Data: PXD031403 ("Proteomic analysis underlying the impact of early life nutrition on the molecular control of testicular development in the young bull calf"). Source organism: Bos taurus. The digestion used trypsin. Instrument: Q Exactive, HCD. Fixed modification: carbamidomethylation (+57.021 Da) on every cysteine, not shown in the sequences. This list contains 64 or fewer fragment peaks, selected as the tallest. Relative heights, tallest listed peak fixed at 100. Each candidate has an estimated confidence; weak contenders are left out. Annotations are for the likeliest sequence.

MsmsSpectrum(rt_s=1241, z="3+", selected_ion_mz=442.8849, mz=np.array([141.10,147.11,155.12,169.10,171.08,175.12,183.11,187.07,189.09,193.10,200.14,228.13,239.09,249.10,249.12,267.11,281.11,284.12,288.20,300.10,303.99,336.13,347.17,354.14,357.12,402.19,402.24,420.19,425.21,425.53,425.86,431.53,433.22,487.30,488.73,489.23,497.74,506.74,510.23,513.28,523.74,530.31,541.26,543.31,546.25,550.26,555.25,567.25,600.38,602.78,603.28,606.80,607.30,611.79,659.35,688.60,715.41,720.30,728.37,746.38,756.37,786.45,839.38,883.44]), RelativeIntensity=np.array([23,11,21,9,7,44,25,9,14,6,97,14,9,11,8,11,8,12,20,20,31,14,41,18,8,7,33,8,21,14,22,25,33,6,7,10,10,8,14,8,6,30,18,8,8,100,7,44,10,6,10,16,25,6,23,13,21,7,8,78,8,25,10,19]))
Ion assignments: 175.12 y1; 288.20 y2; 402.24 y3; 530.31 y4; 659.35 y5; 746.38 y6; 883.44 y7; 506.74 y8^2+; 550.26 y9^2+; 606.80 y10^2+; 228.13 b2; 513.28 y4-17; 728.37 y6-18; 433.22 y7-18^2+; 497.74 y8-18^2+; 541.26 y9-18^2+; 200.14 a2; 249.10 internal-EH-18; 267.11 internal-EH; 336.13 internal-SEH-18; 354.14 internal-SEH
Interpretation: NLSEHSEQNLR
Confidence in the match: confident, 99%
Modified residues: none; Chemical formula: C53H87N19O21; Precursor neutral mass: 1325.633 Da